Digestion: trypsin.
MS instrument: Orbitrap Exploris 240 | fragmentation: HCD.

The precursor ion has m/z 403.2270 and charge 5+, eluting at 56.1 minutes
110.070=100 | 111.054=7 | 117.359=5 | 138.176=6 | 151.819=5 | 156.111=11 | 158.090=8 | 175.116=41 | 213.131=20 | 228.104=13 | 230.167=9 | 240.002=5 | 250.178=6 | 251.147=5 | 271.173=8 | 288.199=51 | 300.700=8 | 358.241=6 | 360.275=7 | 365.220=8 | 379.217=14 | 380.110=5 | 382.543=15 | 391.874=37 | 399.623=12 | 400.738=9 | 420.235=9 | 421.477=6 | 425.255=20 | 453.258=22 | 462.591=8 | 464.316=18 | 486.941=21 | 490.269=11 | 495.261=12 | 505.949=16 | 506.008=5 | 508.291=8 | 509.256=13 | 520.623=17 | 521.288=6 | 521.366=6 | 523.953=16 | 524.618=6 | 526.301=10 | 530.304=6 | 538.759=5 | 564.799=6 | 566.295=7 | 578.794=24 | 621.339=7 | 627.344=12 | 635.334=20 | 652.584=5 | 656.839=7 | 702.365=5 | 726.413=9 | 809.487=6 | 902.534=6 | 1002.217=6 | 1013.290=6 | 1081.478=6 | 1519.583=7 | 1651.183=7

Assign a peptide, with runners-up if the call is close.
[TMT6plex]-LREEMERIVTTHIR
P(correct): 99%
Alternative assignments: nothing close

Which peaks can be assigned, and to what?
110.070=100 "imm H" | 111.054=7 "none" | 117.359=5 "none" | 138.176=6 "none" | 151.819=5 "none" | 156.111=11 "none" | 158.090=8 "y1-NH3" | 175.116=41 "y1" | 213.131=20 "y3++" | 228.104=13 "none" | 230.167=9 "cleaved tag" | 240.002=5 "none" | 250.178=6 "b2++" | 251.147=5 "int. HI" | 271.173=8 "y2-NH3" | 288.199=51 "y2" | 300.700=8 "none" | 358.241=6 "none" | 360.275=7 "none" | 365.220=8 "none" | 379.217=14 "b4++" | 380.110=5 "none" | 382.543=15 "none" | 391.874=37 "b7+++" | 399.623=12 "prec-H2O^5" | 400.738=9 "none" | 420.235=9 "none" | 421.477=6 "none" | 425.255=20 "y3" | 453.258=22 "none" | 462.591=8 "b9+++" | 464.316=18 "none" | 486.941=21 "none" | 490.269=11 "none" | 495.261=12 "none" | 505.949=16 "none" | 506.008=5 "none" | 508.291=8 "y4-H2O" | 509.256=13 "b6++" | 520.623=17 "none" | 521.288=6 "none" | 521.366=6 "none" | 523.953=16 "none" | 524.618=6 "none" | 526.301=10 "y4" | 530.304=6 "none" | 538.759=5 "none" | 564.799=6 "none" | 566.295=7 "none" | 578.794=24 "b7-NH3++" | 621.339=7 "none" | 627.344=12 "y5" | 635.334=20 "b8-NH3++" | 652.584=5 "none" | 656.839=7 "none" | 702.365=5 "none" | 726.413=9 "y6" | 809.487=6 "none" | 902.534=6 "none" | 1002.217=6 "none" | 1013.290=6 "none" | 1081.478=6 "none" | 1519.583=7 "none" | 1651.183=7 "none"

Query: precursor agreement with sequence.
Theoretical m/z 403.2313; mass error -10.6 ppm.

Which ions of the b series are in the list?
b2, b4, b6, b7 and b9.

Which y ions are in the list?
y1, y2, y3, y4, y5 and y6.